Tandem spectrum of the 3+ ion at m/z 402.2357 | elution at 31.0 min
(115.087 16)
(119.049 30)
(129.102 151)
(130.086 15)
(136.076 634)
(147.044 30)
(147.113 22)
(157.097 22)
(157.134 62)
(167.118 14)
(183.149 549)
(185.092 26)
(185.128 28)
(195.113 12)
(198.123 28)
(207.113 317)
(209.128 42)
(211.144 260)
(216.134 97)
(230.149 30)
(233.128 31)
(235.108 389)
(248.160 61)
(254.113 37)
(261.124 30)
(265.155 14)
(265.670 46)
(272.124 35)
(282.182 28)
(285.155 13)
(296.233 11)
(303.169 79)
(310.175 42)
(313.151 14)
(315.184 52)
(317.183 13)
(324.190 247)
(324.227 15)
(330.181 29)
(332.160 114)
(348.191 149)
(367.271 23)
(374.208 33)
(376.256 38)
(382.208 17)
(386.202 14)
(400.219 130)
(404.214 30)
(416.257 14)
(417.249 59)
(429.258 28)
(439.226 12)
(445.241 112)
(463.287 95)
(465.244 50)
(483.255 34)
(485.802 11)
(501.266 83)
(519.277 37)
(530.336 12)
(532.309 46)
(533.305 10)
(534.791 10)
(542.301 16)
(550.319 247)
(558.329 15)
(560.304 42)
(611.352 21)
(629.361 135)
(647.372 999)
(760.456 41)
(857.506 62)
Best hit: YALPIPSSKTK
Certainty: very high, 99%
Alternative assignments: n/a
Modified residues: none | Formula: C56H93N13O16 | Mass error: -0.9 ppm | Matched intensity: 88% | Bond coverage: 9 of 10 | Neutral mass: 1203.685 Da
Marked peaks:
129.102	y1-H2O
130.086	y1-NH3
136.076	imm(Y)
147.113	y1
157.097	internal PS-CO
157.134	internal AL-CO
183.149	internal LP-CO
185.092	internal PS
185.128	internal AL
198.123	internal SK-H2O
207.113	a2
211.144	internal LP
216.134	internal SK
230.149	y2-H2O
235.108	b2
248.160	y2
254.113	internal PSS-H2O
272.124	internal PSS
282.182	internal ALP
285.155	internal SSK-H2O
303.169	internal SSK
315.184	y6-H2O(2+)
317.183	internal SKT
324.190	y6(2+)
324.227	internal LPI
330.181	b3-H2O
348.191	b3
376.256	y3
400.219	internal PSSK
404.214	internal SSKT
417.249	a4
429.258	y8(2+)
445.241	b4
463.287	y4
485.802	y9(2+)
501.266	internal PSSKT
530.336	a5
532.309	y5-H2O
550.319	y5
558.329	b5
629.361	y6-H2O
647.372	y6
760.456	y7
857.506	y8

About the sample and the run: Peptides were fragmented with HCD. The peptides are synthetic standards.